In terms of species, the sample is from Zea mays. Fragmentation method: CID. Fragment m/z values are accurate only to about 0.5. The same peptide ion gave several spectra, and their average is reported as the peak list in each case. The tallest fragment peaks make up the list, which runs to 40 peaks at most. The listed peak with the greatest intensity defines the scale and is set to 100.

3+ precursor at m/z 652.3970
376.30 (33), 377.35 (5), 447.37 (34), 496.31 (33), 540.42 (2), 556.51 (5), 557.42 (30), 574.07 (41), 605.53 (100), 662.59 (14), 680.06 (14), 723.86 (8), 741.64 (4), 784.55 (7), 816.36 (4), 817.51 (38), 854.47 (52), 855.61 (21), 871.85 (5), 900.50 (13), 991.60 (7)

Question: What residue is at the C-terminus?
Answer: K (lysine).

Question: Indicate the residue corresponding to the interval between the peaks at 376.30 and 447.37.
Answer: Measured gap 71.07 versus residue mass 71.04: a match to alanine (A).

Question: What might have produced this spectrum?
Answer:
1) [+229.1629]-VLDLIAHM[+15.9949]ALVSAK[+229.1629] [0.99]

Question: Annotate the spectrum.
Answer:
376.30 y1
447.37 y2
817.51 y6
557.42 b3
854.47 b6
991.60 b7
496.31 b7^2+
605.53 b9^2+
377.35 y1 isotope
855.61 b6 isotope

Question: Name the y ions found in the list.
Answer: y1, y2 and y6.

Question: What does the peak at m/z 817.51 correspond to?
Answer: m/z 817.51 represents y6, namely the last 6 residues (ALVSAK), charge 1+.

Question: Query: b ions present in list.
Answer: b3, b6, b7 and b9.